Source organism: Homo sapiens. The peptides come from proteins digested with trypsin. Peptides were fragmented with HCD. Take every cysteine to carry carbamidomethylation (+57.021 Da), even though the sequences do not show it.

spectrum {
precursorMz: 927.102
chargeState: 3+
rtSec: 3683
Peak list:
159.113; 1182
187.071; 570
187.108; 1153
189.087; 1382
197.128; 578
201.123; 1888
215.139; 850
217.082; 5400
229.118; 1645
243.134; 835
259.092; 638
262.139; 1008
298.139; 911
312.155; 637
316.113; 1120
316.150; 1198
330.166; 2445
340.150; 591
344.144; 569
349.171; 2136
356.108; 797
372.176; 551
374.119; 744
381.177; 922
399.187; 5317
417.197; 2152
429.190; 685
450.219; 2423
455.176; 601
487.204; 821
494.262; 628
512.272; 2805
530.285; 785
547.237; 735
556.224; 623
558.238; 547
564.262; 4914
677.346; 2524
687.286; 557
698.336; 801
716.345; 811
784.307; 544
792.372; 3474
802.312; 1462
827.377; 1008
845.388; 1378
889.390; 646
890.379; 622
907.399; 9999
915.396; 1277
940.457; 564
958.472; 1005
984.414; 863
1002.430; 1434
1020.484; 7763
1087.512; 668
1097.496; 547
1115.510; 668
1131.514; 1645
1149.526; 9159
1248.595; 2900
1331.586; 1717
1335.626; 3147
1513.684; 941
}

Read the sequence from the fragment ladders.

Precursor neutral mass is 2778.284 Da (m/z 927.102, charge state 3+).

Here is the y series, read from the C-terminus and starting from water plus a proton (19.018):
y2 262.139: +243.121 = a gap (could be D + K, or R + S, in either order)
y3 349.171: +87.032 = S
y4 450.219: +101.048 = T
y5 564.262: +114.043 = N
y6 677.346: +113.084 = L/I
y7 792.372: +115.026 = D
y8 907.399: +115.027 = D
y9 1020.484: +113.085 = L/I
y10 1149.526: +129.042 = E
y11 1248.595: +99.069 = V
y12 1335.626: +87.031 = S
What is left from the last y ion to MH+: 1443.67 = an open gap

The b series goes from the N-terminus, and its starting value is a proton (1.007):
b2 217.082: +216.075 = a gap (could be D + T, or E + S, in either order)
b3 330.166: +113.084 = L/I
b4 417.197: +87.031 = S
b5 530.285: +113.088 = L/I
b(n) 716.345: +186.060 = a gap (could be W, or A + D, or E + G, in either order)
b(n) 845.388: +129.043 = E
b(n) 958.472: +113.084 = L/I
b(n) 1087.512: +129.040 = E
b(n) 1331.586: +244.074 = a gap (could be D + E, or M(+15.99) + P, in either order)

Between the cleavages of b 1331.586 and y 1335.626, by the precursor mass: 113.09 = L/I

Combined: (216.075 Da)LSL(186.060 Da)ELE(244.074 Da)LSVELDDLNTS(243.121 Da). These steps give only the mass of each gap. Read L as L or I.

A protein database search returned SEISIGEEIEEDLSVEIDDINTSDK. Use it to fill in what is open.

The gap of 216.075 is SE, calculated 216.075.
The gap of 186.060 is GE, calculated 186.064.
The gap of 244.074 is ED, calculated 244.070.
The gap of 243.121 is DK, calculated 243.122.
The peptide's calculated mass is 2778.282 Da.

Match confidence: 99%
Marked peaks: 159.113: int SV-CO | 187.071: int GE | 187.108: int SV | 189.087: a2 | 201.123: int IS | 215.139: int EI-CO | 217.082: b2 | 229.118: int DL | 243.134: int EI | 259.092: int EE | 262.139: y2 | 298.139: int DLS-H2O | 312.155: b3-H2O | 316.113: int GEE | 316.150: int DLS | 330.166: b3 | 344.144: int IDD | 349.171: y3 | 356.108: int EED-H2O | 372.176: int EEI | 374.119: int EED | 399.187: b4-H2O | 417.197: b4 | 450.219: y4 | 487.204: int IEED | 512.272: b5-H2O | 530.285: b5 | 547.237: y5-NH3 | 564.262: y5 | 677.346: y6 | 698.336: b7-H2O | 716.345: b7 | 792.372: y7 | 827.377: b8-H2O | 845.388: b8 | 889.390: y8-H2O | 890.379: y8-NH3 | 907.399: y8 | 940.457: b9-H2O | 958.472: b9 | 1020.484: y9 | 1087.512: b10 | 1131.514: y10-H2O | 1149.526: y10 | 1248.595: y11 | 1331.586: b12 | 1335.626: y12 | 1513.684: b14-H2O